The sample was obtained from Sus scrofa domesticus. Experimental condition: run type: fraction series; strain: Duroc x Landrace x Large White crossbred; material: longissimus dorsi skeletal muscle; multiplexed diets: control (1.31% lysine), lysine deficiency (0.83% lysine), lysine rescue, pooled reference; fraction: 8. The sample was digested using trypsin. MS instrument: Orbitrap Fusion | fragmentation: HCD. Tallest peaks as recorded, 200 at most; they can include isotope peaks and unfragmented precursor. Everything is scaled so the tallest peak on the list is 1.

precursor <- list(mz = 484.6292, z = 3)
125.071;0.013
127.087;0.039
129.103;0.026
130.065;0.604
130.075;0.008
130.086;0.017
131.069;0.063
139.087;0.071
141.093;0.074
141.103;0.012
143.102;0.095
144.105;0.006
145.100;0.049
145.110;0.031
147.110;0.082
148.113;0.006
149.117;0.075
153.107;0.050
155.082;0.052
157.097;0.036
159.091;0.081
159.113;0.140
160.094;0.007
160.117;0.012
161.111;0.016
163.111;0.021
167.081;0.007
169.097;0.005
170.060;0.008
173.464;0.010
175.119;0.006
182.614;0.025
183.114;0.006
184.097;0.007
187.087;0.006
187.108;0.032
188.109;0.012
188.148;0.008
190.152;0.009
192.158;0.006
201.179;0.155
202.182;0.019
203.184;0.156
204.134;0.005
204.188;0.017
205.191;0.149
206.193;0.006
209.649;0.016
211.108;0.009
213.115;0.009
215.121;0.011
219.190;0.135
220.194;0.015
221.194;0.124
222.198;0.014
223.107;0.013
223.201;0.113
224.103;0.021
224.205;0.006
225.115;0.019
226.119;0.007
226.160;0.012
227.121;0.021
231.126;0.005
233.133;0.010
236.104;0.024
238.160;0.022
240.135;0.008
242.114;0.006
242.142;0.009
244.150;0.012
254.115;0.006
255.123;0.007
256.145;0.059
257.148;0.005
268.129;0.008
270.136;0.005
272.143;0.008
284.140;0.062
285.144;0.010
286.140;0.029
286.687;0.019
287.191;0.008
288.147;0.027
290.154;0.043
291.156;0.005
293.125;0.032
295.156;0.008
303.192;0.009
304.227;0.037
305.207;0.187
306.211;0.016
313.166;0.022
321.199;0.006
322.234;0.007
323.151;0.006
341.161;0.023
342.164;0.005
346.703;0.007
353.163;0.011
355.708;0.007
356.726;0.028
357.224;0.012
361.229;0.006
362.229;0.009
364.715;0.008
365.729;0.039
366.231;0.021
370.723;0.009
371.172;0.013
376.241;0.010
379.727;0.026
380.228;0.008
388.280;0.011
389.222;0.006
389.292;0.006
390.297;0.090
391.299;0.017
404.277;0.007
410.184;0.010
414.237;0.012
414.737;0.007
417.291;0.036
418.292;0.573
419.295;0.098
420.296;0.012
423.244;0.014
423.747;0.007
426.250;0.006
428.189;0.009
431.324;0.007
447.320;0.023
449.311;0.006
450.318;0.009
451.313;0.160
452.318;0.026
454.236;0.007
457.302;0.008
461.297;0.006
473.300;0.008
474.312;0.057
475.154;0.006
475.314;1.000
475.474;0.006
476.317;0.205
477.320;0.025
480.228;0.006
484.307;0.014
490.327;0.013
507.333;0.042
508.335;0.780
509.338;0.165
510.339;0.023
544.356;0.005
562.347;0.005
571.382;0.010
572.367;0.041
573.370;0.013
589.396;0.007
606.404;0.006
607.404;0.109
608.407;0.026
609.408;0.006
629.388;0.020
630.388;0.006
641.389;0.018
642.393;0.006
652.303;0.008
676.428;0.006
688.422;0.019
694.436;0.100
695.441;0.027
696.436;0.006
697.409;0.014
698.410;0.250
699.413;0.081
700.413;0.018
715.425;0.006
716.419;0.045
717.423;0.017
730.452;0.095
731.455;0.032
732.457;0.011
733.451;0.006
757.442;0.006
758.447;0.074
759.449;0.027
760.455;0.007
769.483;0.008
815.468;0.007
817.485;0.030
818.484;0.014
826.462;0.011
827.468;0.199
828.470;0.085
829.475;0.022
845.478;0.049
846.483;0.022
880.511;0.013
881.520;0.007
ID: [iTRAQ8plex]-LGPWSVGK[iTRAQ8plex]
Conf.: 0.99
Molecular formula: C54[13C]14H110N16[15N]2O16
Theoretical neutral mass: 1450.8758 Da
Bonds covered: 7 of 7
Source protein: Sarcalumenin (SRL, F1RK48)
Residues: 430-437
Annotation: 127.09 is internal-GP-28 | 129.10 is internal-VG-28 | 155.08 is internal-GP | 157.10 is internal-VG | 159.09 is immonium W | 159.11 is internal-SV-28 | 160.09 is immonium W 13C | 160.12 is internal-SV-28 13C | 169.10 is internal-SV-18 | 187.11 is internal-SV | 226.16 is y1^2 | 305.21 is tag ion | 306.21 is tag ion 13C | 390.30 is a1 | 391.30 is a1 13C | 418.29 is b1 | 419.30 is b1 13C | 420.30 is b1 13C2 | 428.19 is internal-GPWS | 447.32 is a2 | 451.31 is y1 | 452.32 is y1 13C | 457.30 is b2-18 | 475.31 is b2 | 476.32 is b2 13C | 477.32 is b2 13C2 | 490.33 is y2-18 | 508.34 is y2 | 509.34 is y2 13C | 510.34 is y2 13C2 | 572.37 is b3 | 573.37 is b3 13C | 589.40 is y3-18 | 607.40 is y3 | 608.41 is y3 13C | 609.41 is y3 13C2 | 676.43 is y4-18 | 694.44 is y4 | 695.44 is y4 13C | 730.45 is a4 | 731.46 is a4 13C | 732.46 is a4 13C2 | 758.45 is b4 | 759.45 is b4 13C | 760.46 is b4 13C2 | 817.49 is a5 | 818.48 is a5 13C | 827.47 is b5-18 | 828.47 is b5-18 13C | 829.48 is b5-18 13C2 | 845.48 is b5 | 846.48 is b5 13C | 880.51 is y5 | 881.52 is y5 13C